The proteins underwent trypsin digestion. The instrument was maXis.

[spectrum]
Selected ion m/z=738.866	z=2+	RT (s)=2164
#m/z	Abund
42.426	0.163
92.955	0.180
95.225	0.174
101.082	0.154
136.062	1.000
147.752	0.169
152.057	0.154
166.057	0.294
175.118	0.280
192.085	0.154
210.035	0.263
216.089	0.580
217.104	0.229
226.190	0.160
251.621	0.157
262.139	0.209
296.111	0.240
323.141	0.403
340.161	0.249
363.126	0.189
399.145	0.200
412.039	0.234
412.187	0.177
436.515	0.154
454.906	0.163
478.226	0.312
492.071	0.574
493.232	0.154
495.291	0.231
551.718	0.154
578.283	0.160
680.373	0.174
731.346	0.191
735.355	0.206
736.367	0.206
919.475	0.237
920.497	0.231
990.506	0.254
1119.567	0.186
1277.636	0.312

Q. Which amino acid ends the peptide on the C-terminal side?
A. Arginine, written R.

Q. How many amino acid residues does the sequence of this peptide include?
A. 14 residues.

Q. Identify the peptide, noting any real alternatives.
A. AQSAEAALKESESR - 99%

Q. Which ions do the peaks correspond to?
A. y(1) at 175.118, b(4)-H2O at 340.161, y(4) at 478.226, y(6) at 735.355, y(8) at 919.475, y(9) at 990.506, y(10) at 1119.567, y(12) at 1277.636